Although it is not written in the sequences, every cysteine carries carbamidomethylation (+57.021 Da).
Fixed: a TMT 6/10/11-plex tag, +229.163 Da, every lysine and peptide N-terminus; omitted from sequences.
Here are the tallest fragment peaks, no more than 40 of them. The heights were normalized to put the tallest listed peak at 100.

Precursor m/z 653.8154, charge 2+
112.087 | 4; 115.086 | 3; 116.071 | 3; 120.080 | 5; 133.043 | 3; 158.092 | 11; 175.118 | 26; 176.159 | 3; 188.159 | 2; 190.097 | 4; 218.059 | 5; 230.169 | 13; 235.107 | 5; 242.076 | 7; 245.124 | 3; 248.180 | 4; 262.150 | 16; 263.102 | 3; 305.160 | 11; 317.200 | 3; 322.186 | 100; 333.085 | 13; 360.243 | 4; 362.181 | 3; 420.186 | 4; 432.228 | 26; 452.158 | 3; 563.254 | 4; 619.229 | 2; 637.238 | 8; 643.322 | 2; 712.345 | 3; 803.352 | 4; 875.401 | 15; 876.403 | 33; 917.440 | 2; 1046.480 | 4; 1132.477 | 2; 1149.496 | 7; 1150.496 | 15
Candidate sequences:
* SDPNCLESR (99%)
Chemical formula: C49[13C]4H88N15[15N]O20S
Calculated monoisotopic mass: 1305.6186 Da
Precursor error: -1.8 ppm
Explained intensity: 32%
Backbone bonds with an ion: 6 of 8
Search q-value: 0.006
From protein: DED domain-containing protein (NEMVEDRAFT_v1g215101, A7SNU7)
Position in protein: 273-281
Measured neutral mass: 1305.616 Da
Residues the ladder does not order: P3-N4, L6-E7
Peak assignments:
175.118,y1
262.150,y2
875.401,y7
317.200,b1
432.228,b2
643.322,b4
803.352,b5
158.092,y1-NH3
245.124,y2-NH3
112.087,immonium R-NH3
133.043,immonium C(cam)
230.169,intact tag

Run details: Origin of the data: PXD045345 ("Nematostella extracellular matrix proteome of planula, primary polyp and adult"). In terms of species, the sample is from Nematostella vectensis. Recorded for this sample: material: decellularized mesoglea (extracellular matrix). Cleaved with trypsin. Analysis was carried out on Q Exactive.